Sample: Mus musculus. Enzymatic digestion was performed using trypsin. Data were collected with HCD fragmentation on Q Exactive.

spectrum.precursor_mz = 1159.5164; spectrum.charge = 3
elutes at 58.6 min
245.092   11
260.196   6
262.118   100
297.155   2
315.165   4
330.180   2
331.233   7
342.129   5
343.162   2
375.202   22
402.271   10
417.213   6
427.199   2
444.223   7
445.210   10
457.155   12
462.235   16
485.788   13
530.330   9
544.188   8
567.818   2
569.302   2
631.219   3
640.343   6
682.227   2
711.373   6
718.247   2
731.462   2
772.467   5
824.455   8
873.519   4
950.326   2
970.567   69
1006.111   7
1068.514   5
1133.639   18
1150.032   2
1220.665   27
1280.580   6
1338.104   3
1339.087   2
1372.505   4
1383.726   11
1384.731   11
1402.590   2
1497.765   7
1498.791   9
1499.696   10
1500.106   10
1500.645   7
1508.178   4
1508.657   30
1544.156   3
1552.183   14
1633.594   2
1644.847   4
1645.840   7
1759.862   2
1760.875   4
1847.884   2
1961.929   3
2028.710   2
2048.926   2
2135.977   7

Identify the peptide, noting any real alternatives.
  FNISPDEDSSSYSSNSDFNYSYPTK(gg)QAALK [99%]

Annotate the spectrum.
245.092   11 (b2-17)
260.196   6 (y2)
262.118   100 (b2)
297.155   2 (internal-NIS-18)
315.165   4 (internal-NIS)
330.180   2 (?)
331.233   7 (y3)
342.129   5 (internal-PDE)
343.162   2 (?)
375.202   22 (b3)
402.271   10 (y4)
417.213   6 (?)
427.199   2 (?)
444.223   7 (b4-18)
445.210   10 (b4-17)
457.155   12 (internal-PDED)
462.235   16 (b4)
485.788   13 (y8(2+))
530.330   9 (y5)
544.188   8 (internal-PDEDS)
567.818   2 (?)
569.302   2 (internal-PTK(gg)Q)
631.219   3 (internal-PDEDSS)
640.343   6 (internal-PTK(gg)QA)
682.227   2 (?)
711.373   6 (internal-PTK(gg)QAA)
718.247   2 (?)
731.462   2 (?)
772.467   5 (y6)
824.455   8 (?)
873.519   4 (y7)
950.326   2 (?)
970.567   69 (y8)
1006.111   7 (?)
1068.514   5 (?)
1133.639   18 (y9)
1150.032   2 (?)
1220.665   27 (y10)
1280.580   6 (?)
1338.104   3 (?)
1339.087   2 (?)
1372.505   4 (?)
1383.726   11 (y11)
1384.731   11 (y11 iso1)
1402.590   2 (?)
1497.765   7 (y12)
1498.791   9 (?)
1499.696   10 (?)
1500.106   10 (?)
1500.645   7 (?)
1508.178   4 (?)
1508.657   30 (?)
1544.156   3 (?)
1552.183   14 (?)
1633.594   2 (?)
1644.847   4 (y13)
1645.840   7 (y13 iso1)
1759.862   2 (y14)
1760.875   4 (?)
1847.884   2 (?)
1961.929   3 (?)
2028.710   2 (?)
2048.926   2 (?)
2135.977   7 (?)